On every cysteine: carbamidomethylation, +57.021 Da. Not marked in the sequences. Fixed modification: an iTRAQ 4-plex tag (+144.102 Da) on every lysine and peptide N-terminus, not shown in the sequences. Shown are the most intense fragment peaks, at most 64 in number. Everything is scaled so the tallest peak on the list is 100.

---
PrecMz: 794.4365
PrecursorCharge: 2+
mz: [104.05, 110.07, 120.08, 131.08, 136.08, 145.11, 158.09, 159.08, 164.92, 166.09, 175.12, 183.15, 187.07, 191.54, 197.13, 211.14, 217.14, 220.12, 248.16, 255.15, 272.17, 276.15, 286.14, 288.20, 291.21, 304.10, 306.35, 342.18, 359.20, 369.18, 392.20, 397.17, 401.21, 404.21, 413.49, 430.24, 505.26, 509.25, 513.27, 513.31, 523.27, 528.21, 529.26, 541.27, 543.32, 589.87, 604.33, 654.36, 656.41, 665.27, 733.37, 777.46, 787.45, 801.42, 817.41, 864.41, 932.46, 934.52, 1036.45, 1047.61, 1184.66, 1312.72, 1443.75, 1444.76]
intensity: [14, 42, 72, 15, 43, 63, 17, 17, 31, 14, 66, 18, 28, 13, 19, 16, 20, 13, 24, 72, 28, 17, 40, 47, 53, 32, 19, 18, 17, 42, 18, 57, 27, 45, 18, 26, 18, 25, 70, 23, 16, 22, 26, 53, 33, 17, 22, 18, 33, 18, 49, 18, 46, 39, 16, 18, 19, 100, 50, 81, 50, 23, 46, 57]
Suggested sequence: MQHLFMILASPR
Match confidence: 0.99
Close rivals: none close
Mods: only the fixed ones; Molecular formula: C69[13C]3H118N19[15N]O16S2; Calculated monoisotopic mass: 1586.8547 Da; Share of listed intensity explained: 54%; Organism: Mus musculus; Observed mass: 1586.858 Da; Stretches of unproven order: none
Assigned peaks: 104.05 is immonium M, 110.07 is immonium H, 120.08 is immonium F, 131.08 is internal-AS-CO, 145.11 is intact tag, 158.09 is y1-NH3, 159.08 is internal-AS, 175.12 is y1, 248.16 is a1, 255.15 is y2-NH3, 272.17 is y2, 276.15 is b1, 342.18 is y3-NH3, 359.20 is y3, 392.20 is internal-LFM, 404.21 is b2, 430.24 is y4, 513.27 is a3, 529.26 is internal-HLFM, 541.27 is b3, 543.32 is y5, 656.41 is y6, 787.45 is y7, 801.42 is b5, 932.46 is b6, 934.52 is y8, 1047.61 is y9, 1184.66 is y10, 1312.72 is y11

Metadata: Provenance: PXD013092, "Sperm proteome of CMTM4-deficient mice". The origin of the sample is Mus musculus. Recorded for this sample: material: sperm; itraq mix: Cmtm4 knockout and wild type. Proteins were cut into peptides with trypsin. Instrument: Q Exactive.